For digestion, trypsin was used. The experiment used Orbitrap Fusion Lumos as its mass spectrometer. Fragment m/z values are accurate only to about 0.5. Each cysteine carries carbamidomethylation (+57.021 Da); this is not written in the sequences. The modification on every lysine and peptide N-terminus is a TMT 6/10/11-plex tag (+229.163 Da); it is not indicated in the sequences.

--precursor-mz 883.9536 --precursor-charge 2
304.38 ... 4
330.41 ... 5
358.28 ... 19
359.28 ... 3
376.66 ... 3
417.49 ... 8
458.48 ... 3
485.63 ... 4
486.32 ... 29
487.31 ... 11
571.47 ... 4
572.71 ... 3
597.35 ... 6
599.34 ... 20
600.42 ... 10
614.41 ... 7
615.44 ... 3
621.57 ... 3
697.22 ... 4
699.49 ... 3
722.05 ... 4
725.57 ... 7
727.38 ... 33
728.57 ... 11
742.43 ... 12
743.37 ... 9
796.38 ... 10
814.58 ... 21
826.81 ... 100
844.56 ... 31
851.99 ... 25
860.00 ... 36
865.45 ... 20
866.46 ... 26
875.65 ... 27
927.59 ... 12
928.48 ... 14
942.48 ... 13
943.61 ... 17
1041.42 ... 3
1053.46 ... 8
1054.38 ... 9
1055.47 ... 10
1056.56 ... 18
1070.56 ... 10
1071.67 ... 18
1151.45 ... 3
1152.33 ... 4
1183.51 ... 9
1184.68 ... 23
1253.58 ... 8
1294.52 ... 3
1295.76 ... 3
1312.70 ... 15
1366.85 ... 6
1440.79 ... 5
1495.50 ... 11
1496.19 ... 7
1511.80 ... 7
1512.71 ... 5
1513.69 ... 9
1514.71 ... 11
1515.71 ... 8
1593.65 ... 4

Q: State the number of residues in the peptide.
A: Number of residues: 12.

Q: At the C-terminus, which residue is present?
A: R, that is, arginine.

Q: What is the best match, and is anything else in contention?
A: QQIQSIQQS[Phospho]IER (good, 95%)

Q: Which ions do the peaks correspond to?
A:
  304.38 y2
  330.41 a1
  358.28 b1
  359.28 b1 M+1
  458.48 a2
  486.32 b2 or y4-H3PO4
  571.47 a3
  599.34 b3
  600.42 b3 M+1
  614.41 y5-H3PO4
  615.44 y5-H3PO4 M+1
  699.49 a4
  727.38 b4
  728.57 b4 M+1
  742.43 y6-H3PO4
  796.38 b5-H2O
  814.58 b5
  927.59 b6
  942.48 y8-H3PO4
  1070.56 y9-H3PO4
  1151.45 y9-NH3

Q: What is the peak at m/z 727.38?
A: The m/z 727.38 peak is b4, meaning the first 4 residues (QQIQ), charge 1+.

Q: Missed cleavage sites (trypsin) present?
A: It has none.

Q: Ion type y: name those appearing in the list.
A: y2.

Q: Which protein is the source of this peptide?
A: NHP2-like protein 1 (SNU13, P55769), residues 114 to 125.